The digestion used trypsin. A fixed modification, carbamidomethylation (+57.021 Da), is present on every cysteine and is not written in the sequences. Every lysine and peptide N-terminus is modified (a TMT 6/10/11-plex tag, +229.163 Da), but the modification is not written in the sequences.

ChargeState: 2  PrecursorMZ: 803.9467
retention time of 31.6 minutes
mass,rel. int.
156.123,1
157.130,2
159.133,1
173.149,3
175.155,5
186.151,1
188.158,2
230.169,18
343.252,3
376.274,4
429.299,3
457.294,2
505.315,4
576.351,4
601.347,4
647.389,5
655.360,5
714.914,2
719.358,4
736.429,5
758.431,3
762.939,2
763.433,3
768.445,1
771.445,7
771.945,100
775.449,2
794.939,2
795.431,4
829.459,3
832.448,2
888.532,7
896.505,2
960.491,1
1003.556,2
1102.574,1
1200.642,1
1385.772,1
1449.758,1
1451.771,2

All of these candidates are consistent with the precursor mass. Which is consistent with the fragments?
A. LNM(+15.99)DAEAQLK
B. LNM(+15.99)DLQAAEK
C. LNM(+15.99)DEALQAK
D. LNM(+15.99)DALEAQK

Option B: LNM(+15.99)DLQAAEK. Matched fragment ions of the b and y series: 6 for A, 13 for B, 6 for C and 6 for D.

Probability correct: 99%
Marked peaks: 376.274 y1; 505.315 y2; 576.351 y3; 647.389 y4; 775.449 y5; 888.532 y6; 1003.556 y7; 343.252 b1; 457.294 b2; 719.358 b4; 832.448 b5; 960.491 b6; 1102.574 b8; 758.431 y5-NH3; 1200.642 y9-CH4SO; 655.360 b4-CH4SO; 768.445 b5-CH4SO; 896.505 b6-CH4SO; 429.299 a2; 771.945 precursor-CH4SO++; 794.939 precursor-H2O++; 795.431 precursor-NH3++; 230.169 tag ion